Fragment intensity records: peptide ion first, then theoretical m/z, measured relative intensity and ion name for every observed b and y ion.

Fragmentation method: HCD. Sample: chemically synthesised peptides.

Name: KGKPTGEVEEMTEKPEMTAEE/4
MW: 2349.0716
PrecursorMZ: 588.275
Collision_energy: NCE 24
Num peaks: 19
148.060 100 y1
277.103 15 y2
314.219 3 b3
399.229 6 b8++
463.751 8 b9++
528.272 18 b10++
593.792 22 b11++
634.638 13 b17+++
644.316 13 b12++
668.320 35 b18+++
691.999 28 b19+++
708.837 13 b13++
735.013 13 b20+++
885.933 8 b16++
926.494 4 b9
951.453 16 b17++
1001.977 16 b18++
1037.495 25 b19++
1055.537 4 b10

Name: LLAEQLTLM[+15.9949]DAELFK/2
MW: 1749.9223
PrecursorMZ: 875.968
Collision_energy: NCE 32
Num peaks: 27
147.113 16 y1
227.175 100 b2
294.181 31 y2
298.213 41 b3
407.265 24 y3
427.255 18 b4
491.749 2 y8++
536.308 18 y4
542.273 3 y9++
555.314 20 b5
598.815 1 y10++
607.345 29 y5
662.844 2 y11++
668.398 7 b6
722.372 26 y6
727.366 1 y12++
769.445 4 b7
869.407 32 y7
882.529 1 b8
982.491 34 y8
1083.539 69 y9
1196.623 41 y10
1215.629 1 b11
1324.682 13 y11
1344.672 1 b12
1453.724 10 y12
1524.761 14 y13

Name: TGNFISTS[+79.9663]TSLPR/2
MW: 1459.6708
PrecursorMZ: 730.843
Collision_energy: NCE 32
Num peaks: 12
159.076 19 b2
175.119 39 y1
272.172 78 y2
273.119 100 b3
385.256 13 y3
420.188 58 b4
472.288 8 y4
533.272 13 b5
573.336 27 y5
721.352 11 b7
928.414 77 y8
1041.498 38 y9

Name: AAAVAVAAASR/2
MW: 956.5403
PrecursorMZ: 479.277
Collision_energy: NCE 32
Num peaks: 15
143.081 26 b2
175.119 6 y1
214.119 57 b3
262.151 4 y2
287.669 1 y6++
313.187 22 b4
333.188 6 y3
384.224 15 b5
404.225 19 y4
475.262 47 y5
483.293 3 b6
574.331 47 y6
645.368 100 y7
744.436 21 y8
815.473 13 y9

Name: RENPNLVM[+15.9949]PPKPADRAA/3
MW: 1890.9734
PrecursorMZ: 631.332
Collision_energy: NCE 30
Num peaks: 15
306.148 13 b5++
317.193 13 y3
362.690 27 b6++
412.225 20 b7++
461.759 100 y9++
485.742 13 b8++
535.277 20 y10++
600.310 47 y6
611.290 27 b5
724.374 47 b6
823.442 40 b7
825.458 27 y8
922.510 67 y9
970.477 40 b8
1069.546 7 y10

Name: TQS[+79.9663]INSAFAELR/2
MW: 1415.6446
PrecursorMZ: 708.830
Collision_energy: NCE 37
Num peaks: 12
175.119 18 y1
230.114 30 b2
288.203 34 y2
397.112 6 b3
417.246 8 y3
488.283 18 y4
635.351 35 y5
706.388 29 y6
793.420 49 y7
907.463 100 y8
1020.547 40 y9
1187.546 4 y10

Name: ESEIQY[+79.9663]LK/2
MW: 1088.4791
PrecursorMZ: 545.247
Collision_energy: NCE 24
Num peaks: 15
147.113 10 y1
217.082 9 b2
260.197 18 y2
316.146 3 y4++
346.124 11 b3
372.688 15 y5++
437.210 5 y6++
459.209 3 b4
480.726 5 y7++
503.227 63 y3
631.285 100 y4
744.369 47 y5
830.297 1 b6
873.412 16 y6
960.444 5 y7

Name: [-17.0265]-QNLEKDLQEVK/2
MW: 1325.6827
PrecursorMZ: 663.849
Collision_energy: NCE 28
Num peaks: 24
147.113 85 y1
226.082 6 b2
246.181 100 y2
339.166 58 b3
375.224 24 y3
412.711 4 b7++
430.248 20 y7++
468.209 19 b4
476.740 9 b8++
494.769 20 y8++
503.282 17 y4
541.262 14 b9++
551.311 21 y9++
596.304 10 b5
608.333 3 y10++
616.366 46 y5
711.331 51 b6
731.393 83 y6
824.415 29 b7
859.488 62 y7
952.473 25 b8
988.531 23 y8
1081.516 57 b9
1180.584 21 b10

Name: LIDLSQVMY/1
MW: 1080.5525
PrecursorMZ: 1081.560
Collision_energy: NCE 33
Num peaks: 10
182.081 3 y1
227.175 19 b2
313.122 9 y2
342.202 100 b3
412.190 6 y3
455.286 20 b4
542.318 16 b5
670.377 20 b6
769.445 17 b7
900.486 3 b8

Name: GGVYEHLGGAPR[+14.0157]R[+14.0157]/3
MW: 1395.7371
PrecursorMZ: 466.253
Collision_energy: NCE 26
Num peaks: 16
115.050 1 b2
189.135 3 y1
214.119 13 b3
321.196 10 y6++
377.182 2 b4
377.738 14 y7++
446.267 50 y8++
456.304 1 y3
506.225 1 b5
510.789 51 y9++
592.320 100 y10++
604.812 1 b12++
641.384 2 y6
641.854 6 y11++
643.283 2 b6
756.367 2 b7

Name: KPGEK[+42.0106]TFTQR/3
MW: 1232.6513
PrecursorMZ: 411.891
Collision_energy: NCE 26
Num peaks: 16
175.119 12 y1
202.616 4 y3++
226.155 10 b2
276.150 6 y4++
291.666 10 b5++
303.178 19 y2
342.190 11 b6++
404.225 100 y3
411.727 2 y6++
412.219 13 b4
551.294 65 y4
553.285 4 y9++
582.325 19 b5
652.341 25 y5
683.372 33 b6
830.441 4 b7